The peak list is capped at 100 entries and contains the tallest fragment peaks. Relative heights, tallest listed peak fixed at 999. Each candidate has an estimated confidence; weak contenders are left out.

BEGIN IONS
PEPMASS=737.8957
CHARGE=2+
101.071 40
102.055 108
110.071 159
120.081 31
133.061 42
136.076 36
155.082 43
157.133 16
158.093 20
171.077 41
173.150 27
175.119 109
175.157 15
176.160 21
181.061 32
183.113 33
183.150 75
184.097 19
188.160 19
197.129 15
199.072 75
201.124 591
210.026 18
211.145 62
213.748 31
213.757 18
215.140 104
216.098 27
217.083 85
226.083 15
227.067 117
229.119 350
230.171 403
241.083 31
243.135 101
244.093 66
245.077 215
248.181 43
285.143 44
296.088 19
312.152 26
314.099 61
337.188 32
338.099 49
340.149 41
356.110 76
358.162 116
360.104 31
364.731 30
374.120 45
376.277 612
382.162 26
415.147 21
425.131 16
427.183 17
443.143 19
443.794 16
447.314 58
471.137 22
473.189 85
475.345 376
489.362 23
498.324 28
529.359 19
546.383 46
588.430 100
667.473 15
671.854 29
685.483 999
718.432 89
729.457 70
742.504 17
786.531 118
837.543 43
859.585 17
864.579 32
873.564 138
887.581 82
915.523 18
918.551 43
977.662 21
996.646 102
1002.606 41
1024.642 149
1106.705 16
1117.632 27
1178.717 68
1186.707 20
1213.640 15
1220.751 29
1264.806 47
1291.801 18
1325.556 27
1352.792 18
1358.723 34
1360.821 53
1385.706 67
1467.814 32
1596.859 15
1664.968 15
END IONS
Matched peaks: {"376.277": "y(1)+", "475.345": "y(2)+", "588.430": "y(3)+", "685.483": "y(4)+", "786.531": "y(5)+", "873.564": "y(6)+", "1002.606": "y(7)+", "1117.632": "y(8)+", "229.119": "b(2)+", "358.162": "b(3)+", "473.189": "b(4)+", "667.473": "y(4)-H2O+", "340.149": "b(3)-H2O+", "201.124": "a(2)+", "183.150": "int(PI-CO)", "199.072": "int(ES-H2O)", "211.145": "int(PI)", "215.140": "int(LE-CO)", "217.083": "int(ES)", "227.067": "int(ED-H2O)", "243.135": "int(LE)", "245.077": "int(ED)", "356.110": "int(EDE-H2O)", "374.120": "int(EDE)", "102.055": "imm(E)", "230.171": "intact tag"}
ID: DLEDESTPIVK[+229.1629] - 99%
PTMs: a TMT 6/10/11-plex tag on K11
Molecular formula: C61[13C]4H108N13[15N]O24
Monoisotopic mass: 1473.7765 Da
Precursor mass error: +0.2 ppm
Matched intensity: 65%
Cleavages seen: 9 of 10
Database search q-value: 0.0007
Source protein: Endoplasmic reticulum transmembrane helix translocase (ATP13A1, Q9HD20)
Location: 940-950
Taxon: Homo sapiens
Precursor neutral mass: 1473.777 Da
Order not fixed by the main ion series: D1-L2

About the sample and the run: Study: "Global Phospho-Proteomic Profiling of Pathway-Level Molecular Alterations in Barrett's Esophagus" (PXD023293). The analysed material came from Homo sapiens. Recorded for this sample: material: esophageal biopsy; multiplexed: Barrett's esophagus, paired adjacent normal and non-Barrett's control biopsies. Digested with trypsin. The instrument in this experiment was Q Exactive HF-X. Note that fragments of known charge are reported as if singly charged.